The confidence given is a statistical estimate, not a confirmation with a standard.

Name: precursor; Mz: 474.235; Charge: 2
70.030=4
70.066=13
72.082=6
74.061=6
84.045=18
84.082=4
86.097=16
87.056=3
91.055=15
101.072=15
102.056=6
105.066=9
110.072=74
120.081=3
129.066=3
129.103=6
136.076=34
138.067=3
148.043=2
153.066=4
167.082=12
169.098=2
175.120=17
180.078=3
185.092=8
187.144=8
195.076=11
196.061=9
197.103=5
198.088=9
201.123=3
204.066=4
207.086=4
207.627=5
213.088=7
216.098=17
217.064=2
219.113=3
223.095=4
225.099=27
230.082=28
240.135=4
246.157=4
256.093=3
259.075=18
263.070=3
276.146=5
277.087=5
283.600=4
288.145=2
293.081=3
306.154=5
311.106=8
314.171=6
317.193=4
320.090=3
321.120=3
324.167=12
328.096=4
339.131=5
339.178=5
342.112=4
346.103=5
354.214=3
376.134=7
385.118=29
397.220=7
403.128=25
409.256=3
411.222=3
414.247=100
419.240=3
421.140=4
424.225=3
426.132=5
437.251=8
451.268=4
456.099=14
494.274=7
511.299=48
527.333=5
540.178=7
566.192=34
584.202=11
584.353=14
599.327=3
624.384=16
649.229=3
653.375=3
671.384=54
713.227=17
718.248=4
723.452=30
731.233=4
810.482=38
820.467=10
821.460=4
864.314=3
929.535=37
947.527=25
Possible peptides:
#1 EM[Oxidation]SGLPAAR	0.99
PTMs: oxidation on M2; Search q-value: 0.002; Protein match: Fatty acyl-CoA reductase 1 (FAR1, Q8WVX9); Position in protein: 449-457; Taxon: Homo sapiens; Neutral mass: 946.455 Da; Order not fixed by the main ion series: E1-M2
Annotation:
175.12	y1
246.16	y2
317.19	y3
414.25	y4
207.63	y4^2
527.33	y5
584.35	y6
671.38	y7
277.09	b2
421.14	b4
397.22	y4-17
653.38	y7-18
213.09	b2-64
259.08	b2-18
403.13	b4-18
102.06	a1
240.14	int. PAA
70.07	imm. P
84.05	imm. E-18
86.10	imm. L/I

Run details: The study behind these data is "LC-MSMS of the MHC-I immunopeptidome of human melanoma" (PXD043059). The biological source of the sample is Homo sapiens. Experimental condition: extract: MHC class I immunoprecipitated peptides. Was there a digestion step? No, the peptides were measured without protease treatment. Which instrument? orbitrap.